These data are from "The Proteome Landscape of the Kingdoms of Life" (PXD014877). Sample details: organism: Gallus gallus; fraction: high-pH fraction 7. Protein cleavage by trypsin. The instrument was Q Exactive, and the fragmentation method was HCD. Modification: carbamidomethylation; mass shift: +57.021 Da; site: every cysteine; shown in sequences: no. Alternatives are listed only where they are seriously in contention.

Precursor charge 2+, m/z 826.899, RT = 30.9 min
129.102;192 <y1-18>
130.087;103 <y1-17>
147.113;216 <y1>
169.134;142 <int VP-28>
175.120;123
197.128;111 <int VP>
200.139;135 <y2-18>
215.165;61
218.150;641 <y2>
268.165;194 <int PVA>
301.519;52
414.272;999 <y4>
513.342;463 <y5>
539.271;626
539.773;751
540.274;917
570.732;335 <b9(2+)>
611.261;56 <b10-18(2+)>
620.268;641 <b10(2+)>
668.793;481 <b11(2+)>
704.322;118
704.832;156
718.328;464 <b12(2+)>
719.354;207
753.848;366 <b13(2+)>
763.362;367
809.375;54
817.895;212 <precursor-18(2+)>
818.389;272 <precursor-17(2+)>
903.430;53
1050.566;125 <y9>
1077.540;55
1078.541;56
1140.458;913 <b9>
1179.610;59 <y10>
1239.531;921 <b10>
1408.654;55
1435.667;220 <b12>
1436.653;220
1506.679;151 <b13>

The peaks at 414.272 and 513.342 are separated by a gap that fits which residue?
The peaks are 99.070 apart, matching valine (V) with residue mass 99.068.

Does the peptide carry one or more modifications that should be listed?
No reportable modification.

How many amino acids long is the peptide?
Its length is 14 residues.

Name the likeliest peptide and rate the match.
SEQEEHREDVPVAK
Assignment confidence: 99%

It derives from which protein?
R3H domain and coiled-coil containing 1 (R3HCC1, A0A8V0ZIZ7, Gallus gallus), residues 388 to 401.